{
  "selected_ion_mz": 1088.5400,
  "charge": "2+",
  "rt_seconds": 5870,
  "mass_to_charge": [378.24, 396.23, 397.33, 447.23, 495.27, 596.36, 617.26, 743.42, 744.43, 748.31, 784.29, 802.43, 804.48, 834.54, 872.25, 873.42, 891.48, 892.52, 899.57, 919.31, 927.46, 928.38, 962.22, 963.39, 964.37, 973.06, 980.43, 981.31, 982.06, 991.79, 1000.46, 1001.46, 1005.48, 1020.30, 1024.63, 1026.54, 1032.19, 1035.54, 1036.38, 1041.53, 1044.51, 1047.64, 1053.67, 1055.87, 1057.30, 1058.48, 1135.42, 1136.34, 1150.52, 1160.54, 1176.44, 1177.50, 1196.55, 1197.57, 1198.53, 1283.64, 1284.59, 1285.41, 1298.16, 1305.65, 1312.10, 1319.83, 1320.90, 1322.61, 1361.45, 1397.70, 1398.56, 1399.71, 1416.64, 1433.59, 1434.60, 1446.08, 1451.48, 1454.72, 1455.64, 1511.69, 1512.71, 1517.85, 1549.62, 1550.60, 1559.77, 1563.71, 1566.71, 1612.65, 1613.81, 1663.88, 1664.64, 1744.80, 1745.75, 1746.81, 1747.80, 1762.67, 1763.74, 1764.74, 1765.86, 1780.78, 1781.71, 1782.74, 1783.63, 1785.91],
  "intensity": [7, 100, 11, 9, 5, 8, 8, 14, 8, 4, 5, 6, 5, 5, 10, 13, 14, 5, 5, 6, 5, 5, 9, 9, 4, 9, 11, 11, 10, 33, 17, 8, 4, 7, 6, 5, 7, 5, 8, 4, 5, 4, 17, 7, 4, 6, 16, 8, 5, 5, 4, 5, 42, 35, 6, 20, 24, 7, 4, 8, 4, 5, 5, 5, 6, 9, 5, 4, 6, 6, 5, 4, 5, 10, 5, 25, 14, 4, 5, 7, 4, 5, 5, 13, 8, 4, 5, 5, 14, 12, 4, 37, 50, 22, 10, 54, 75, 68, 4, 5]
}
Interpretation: ITYGETGGNSPVQEFTVPGSK(+8.01) [high, 99%]
Elemental formula: C89[13C]6H146N22[15N]2O34
Calculated mass: 2175.0575 Da
Precursor mass error: +3.6 ppm
Matched intensity: 47%
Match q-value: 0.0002
From protein: Fibronectin (FN1, P02751)
Protein positions: 1571-1591
Organism: Homo sapiens
Precursor neutral mass: 2175.065 Da
Stretches of unproven order: I1-T2, Y3-E5, P11-V12, P18-K21
Fragment assignments: {"396.23": "y4", "1780.78": "b17", "1763.74": "b17-NH3", "1196.55": "y11", "1197.57": "y11 13C", "1511.69": "y15", "1764.74": "b17-NH3 13C", "1283.64": "y12", "1000.46": "y9", "743.42": "y7", "1512.71": "y15 13C", "1612.65": "y16", "981.31": "y19++", "397.33": "y4 13C", "980.43": "b10", "872.25": "y8", "1454.72": "y14", "963.39": "b10-NH3", "1397.70": "y13", "1001.46": "y9 13C", "744.43": "y7 13C", "596.36": "y6", "1613.81": "y16 13C", "1433.59": "b14", "1416.64": "b14-NH3", "1434.60": "b14 13C", "1664.64": "b16-NH3", "1563.71": "b15-NH3", "495.27": "y5", "1398.56": "y13 13C", "1455.64": "y14 13C", "1176.44": "b12", "964.37": "b10-NH3 13C"}

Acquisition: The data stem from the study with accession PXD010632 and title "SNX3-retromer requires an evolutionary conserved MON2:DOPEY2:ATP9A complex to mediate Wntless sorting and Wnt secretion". Origin (species): Homo sapiens. Sample conditions: strain: RPE-1; material: cell lysate; extract: GFP nanotrap immunoprecipitation; silac channels: GFP (light), GFP-SNX3 (medium), GFP-SNX12 (heavy). Peptides were generated by digestion with trypsin. MS/MS on LTQ Orbitrap Velos, fragmentation by CID. Fragment masses are of low resolution, good to about 0.5 m/z.